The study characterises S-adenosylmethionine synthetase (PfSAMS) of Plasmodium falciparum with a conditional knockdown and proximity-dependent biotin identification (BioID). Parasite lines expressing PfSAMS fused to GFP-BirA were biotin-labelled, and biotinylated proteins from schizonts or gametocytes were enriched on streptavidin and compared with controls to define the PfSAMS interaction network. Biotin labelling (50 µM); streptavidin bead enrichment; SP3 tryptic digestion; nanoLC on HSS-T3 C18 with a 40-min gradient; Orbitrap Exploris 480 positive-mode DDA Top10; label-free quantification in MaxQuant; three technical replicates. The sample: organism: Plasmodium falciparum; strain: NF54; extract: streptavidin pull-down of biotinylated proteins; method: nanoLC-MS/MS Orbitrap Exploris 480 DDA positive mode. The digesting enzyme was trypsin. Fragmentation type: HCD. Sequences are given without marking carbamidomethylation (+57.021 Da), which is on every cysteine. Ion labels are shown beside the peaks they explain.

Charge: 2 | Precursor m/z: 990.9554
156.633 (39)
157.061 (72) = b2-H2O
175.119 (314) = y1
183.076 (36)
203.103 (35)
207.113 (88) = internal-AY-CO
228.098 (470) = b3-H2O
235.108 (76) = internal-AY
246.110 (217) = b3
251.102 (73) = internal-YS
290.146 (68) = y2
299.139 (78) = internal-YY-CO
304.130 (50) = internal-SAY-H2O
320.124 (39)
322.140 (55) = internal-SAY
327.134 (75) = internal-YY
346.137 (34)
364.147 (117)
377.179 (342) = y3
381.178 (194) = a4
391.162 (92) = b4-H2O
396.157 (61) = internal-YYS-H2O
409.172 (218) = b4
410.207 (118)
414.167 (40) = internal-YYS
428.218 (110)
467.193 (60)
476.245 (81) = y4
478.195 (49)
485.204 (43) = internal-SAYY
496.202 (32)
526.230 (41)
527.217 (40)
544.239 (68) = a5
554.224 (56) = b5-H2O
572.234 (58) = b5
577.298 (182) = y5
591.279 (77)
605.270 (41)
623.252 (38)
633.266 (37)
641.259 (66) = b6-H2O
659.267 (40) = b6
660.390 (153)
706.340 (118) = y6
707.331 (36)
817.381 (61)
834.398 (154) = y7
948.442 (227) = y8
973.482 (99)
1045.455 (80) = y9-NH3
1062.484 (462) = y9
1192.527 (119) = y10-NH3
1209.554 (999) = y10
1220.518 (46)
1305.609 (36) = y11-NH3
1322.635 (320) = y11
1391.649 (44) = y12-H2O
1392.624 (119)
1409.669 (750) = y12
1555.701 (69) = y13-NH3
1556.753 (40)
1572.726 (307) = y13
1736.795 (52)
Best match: SSAYYSIFNNQETVSDR
Estimated confidence: very strong, 99%
Mods: none | Formula: C85H125N23O32 | Calculated mass: 1979.8861 Da | Error: +5.1 ppm | Residues the ladder does not order: S1-A3